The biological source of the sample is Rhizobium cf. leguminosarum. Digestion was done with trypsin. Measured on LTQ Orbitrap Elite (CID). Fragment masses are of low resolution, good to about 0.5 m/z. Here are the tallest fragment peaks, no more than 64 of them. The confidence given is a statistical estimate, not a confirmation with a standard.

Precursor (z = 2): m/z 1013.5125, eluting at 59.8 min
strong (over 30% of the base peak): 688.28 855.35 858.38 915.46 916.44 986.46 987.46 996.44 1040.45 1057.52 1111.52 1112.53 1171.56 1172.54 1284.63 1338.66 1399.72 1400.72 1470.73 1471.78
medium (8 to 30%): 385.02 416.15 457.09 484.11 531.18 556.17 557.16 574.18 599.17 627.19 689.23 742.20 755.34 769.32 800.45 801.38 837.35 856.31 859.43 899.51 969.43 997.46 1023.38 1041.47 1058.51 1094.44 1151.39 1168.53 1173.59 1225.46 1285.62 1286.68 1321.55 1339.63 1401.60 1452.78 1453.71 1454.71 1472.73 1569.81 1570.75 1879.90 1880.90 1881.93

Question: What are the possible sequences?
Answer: {"GAEQAVADINAAGGINGEQIK": "99%"}

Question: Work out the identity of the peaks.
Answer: 457.09: b5 | 556.17: b6 | 574.18: y5 | 627.19: b7 | 688.28: y6 | 689.23: y6 isotope | 742.20: b8 | 801.38: y7 | 837.35: b9-H2O | 855.35: b9 | 856.31: b9 isotope | 858.38: y8 | 859.43: y8 isotope | 915.46: y9 | 916.44: y9 isotope | 969.43: b10 | 986.46: y10 | 987.46: y10 isotope | 1023.38: b11-NH3 | 1040.45: b11 | 1041.47: b11 isotope | 1057.52: y11 | 1058.51: y11 isotope | 1094.44: b12-NH3 | 1111.52: b12 | 1112.53: b12 isotope | 1151.39: b13-NH3 | 1168.53: b13 | 1171.56: y12 | 1172.54: y12 isotope | 1225.46: b14 | 1284.63: y13 | 1285.62: y13 isotope | 1321.55: b15-NH3 | 1338.66: b15 | 1339.63: b15 isotope | 1399.72: y14 | 1400.72: y14 isotope | 1452.78: b16 or y15-H2O | 1453.71: y15-NH3 | 1454.71: y15-NH3 isotope | 1470.73: y15 | 1471.78: y15 isotope | 1569.81: y16 | 1570.75: y16 isotope | 1879.90: b20 | 1880.90: y19-NH3 | 1881.93: y19-NH3 isotope

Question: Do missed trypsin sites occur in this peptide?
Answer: No.

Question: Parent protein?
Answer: ABC transporter substrate-binding protein (A4U53_19940, A0A179BUD8, Rhizobium leguminosarum), residues 47 to 67.